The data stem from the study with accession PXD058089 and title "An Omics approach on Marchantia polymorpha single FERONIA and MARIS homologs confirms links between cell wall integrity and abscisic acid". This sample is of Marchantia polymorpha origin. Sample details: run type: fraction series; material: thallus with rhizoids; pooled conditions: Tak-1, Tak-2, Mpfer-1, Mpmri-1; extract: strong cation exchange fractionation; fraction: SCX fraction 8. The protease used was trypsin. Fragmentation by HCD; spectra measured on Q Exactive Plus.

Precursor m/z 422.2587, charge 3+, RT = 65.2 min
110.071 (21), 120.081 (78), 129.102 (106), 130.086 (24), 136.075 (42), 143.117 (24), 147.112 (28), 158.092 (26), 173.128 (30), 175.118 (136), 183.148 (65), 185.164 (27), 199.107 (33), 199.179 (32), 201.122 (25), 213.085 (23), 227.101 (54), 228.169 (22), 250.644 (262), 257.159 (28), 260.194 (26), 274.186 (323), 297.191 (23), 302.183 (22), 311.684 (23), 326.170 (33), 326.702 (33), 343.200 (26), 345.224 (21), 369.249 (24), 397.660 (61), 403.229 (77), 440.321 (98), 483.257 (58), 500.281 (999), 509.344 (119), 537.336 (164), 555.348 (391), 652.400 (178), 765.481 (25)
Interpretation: KVLVDPIPEVR
Certainty: very high
Close rivals: none
Elemental formula: C58H101N15O16
Theoretical neutral mass: 1263.7551 Da
Mass error: -0.6 ppm
Neutral mass: 1263.754 Da
Order not fixed by the main ion series: K1-V2, L3-V4
Assignments:
  175.118 y1
  274.186 y2
  403.229 y3
  500.281 y4
  250.644 y4++
  228.169 b2
  440.321 b4
  555.348 b5
  652.400 b6
  326.702 b6++
  765.481 b7
  158.092 y1-NH3
  257.159 y2-NH3
  483.257 y4-NH3
  537.336 b5-H2O
  199.107 internal PE-CO
  213.085 internal DP
  227.101 internal PE
  326.170 internal DPI